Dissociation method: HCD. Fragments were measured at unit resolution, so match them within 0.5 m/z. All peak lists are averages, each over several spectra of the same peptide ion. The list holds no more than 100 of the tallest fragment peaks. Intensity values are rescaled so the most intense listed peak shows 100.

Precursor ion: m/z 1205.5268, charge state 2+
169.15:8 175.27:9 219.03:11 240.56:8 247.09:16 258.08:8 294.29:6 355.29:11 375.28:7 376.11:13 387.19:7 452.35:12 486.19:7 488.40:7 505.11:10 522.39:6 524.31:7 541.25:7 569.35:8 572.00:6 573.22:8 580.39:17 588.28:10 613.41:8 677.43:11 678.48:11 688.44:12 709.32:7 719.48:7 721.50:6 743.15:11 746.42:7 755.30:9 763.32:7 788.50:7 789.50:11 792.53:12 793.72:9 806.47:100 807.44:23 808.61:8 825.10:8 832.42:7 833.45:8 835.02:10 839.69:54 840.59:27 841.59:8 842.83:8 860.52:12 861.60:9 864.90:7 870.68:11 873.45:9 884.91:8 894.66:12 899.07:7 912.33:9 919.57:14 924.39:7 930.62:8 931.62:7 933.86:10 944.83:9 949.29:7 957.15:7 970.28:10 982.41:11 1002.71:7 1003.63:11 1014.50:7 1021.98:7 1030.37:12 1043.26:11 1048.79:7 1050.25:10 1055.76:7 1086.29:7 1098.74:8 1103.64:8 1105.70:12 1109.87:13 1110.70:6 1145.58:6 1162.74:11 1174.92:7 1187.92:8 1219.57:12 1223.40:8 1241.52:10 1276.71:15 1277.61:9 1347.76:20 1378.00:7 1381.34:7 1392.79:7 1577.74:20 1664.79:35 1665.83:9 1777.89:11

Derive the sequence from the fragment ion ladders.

The precursor appears at m/z 1205.5268 with charge 2+; its neutral mass is 2409.039 Da.

The y ladder begins at 19.018 (water plus a proton) and is read from the C-terminus:
y1 175.27: +156.25 = R
y3 452.35: +277.08 = possibly N + Y
y4 580.39: +128.04 = K/Q
y5 709.32: +128.93 = E
y6 806.47: +97.15 = P
y7 919.57: +113.10 = L/I
y8 1048.79: +129.22 = E
y9 1105.70: +56.91 = G
y10 1162.74: +57.04 = G
y11 1219.57: +56.83 = G
y12 1276.71: +57.14 = G
y13 1347.76: +71.05 = A
y15 1577.74: +229.98 = possibly D + D, or E + T, or M + V
y16 1664.79: +87.05 = S
y17 1777.89: +113.10 = L/I
From the last y ion to the intact peptide (MH+): 632.16 = a gap (residues unknown)

b series, N-terminal residue first, counted from a proton (1.007):
b2 247.09: +246.08 = possibly D + M, or F + V, or M(+15.99) + V
b3 376.11: +129.02 = E
b? 746.42: +370.31 = a gap (residues unknown)
b? 833.45: +87.03 = S

Given the precursor mass, the b ion at 376.11 and the y ion at 1777.89 break bonds that are 257.05 apart: possibly A + W, or E + K/Q, or R + T

Together the steps give {246.08}E{257.05}LS{229.98}AGGGGELPE(K/Q){277.08}R, with each open stretch written as its mass. Any L could be I.

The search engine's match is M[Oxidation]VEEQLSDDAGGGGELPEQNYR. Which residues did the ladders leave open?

M[Oxidation]V weighs 246.104, for the gap of 246.08.
EQ weighs 257.101, for the gap of 257.05.
DD weighs 230.054, for the gap of 229.98.
NY weighs 277.106, for the gap of 277.08.
Whole peptide: calculated 2409.039 Da, measured 2409.039.

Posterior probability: 99%
Matched peaks:
175.27  y1
247.09  b2
376.11  b3
452.35  y3
580.39  y4
709.32  y5
746.42  b6
788.50  y6-H2O
789.50  y15²⁺ or y6-NH3
806.47  y6
807.44  y6+i
833.45  b7
919.57  y7
930.62  b8-H2O
1048.79  y8
1105.70  y9
1145.58  y10-NH3
1162.74  y10
1219.57  y11
1276.71  y12
1277.61  y12+i
1347.76  y13
1577.74  y15
1664.79  y16
1665.83  y16+i
1777.89  y17